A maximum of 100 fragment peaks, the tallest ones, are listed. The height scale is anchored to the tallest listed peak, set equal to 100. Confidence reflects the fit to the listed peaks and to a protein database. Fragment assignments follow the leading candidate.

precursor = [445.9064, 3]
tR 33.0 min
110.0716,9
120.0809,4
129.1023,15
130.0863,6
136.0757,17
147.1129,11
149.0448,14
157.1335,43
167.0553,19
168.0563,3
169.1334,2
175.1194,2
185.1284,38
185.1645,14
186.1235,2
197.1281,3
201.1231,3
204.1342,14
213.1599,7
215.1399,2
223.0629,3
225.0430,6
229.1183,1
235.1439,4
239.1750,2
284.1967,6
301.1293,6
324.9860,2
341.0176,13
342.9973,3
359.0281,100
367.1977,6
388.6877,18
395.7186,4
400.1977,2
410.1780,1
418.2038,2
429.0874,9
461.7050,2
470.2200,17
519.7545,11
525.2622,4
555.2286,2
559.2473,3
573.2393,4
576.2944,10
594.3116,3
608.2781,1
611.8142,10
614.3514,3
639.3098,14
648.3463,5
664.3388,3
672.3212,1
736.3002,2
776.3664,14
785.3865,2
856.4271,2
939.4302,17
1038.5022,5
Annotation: Imm-H at 110.0716, y1-H2O at 129.1023, y1-NH3 at 130.0863, Imm-Y at 136.0757, y1 at 147.1129, a2 at 157.1335, b2 at 185.1284, LV-CO internal at 185.1645, y2-H2O at 186.1235, y2 at 204.1342, LV internal at 213.1599, ALV internal at 284.1967, YH internal at 301.1293, y3 at 367.1977, y7^2+ at 388.6877, VYH internal at 400.1977, HNSA internal at 410.1780, y8-NH3^2+ at 461.7050, y8^2+ at 470.2200, y9^2+ at 519.7545, y5 at 525.2622, y10^2+ at 576.2944, y11^2+ at 611.8142, y6 at 639.3098, y7 at 776.3664, y8 at 939.4302, y9 at 1038.5022
ID: IALVYHNSAYGK [almost certain, 99%]
Modified residues: none | Monoisotopic mass: 1334.6983 Da | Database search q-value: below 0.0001 | Protein's organism: Paracoccus denitrificans | Stretches of unproven order: S8-A9

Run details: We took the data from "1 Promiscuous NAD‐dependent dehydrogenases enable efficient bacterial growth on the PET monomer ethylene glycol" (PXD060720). Organism: Paracoccus denitrificans SD1. Cell pellets lysed in detergent with heat and sonication, reduced (TCEP), alkylated (iodoacetamide), SP3 cleanup and tryptic digest, C18 desalting; nanoLC C18 reversed-phase, Orbitrap, data-independent acquisition. Sample conditions: material: cells. The peptides result from digestion with trypsin. MS instrument: Orbitrap Exploris 480 | fragmentation: HCD.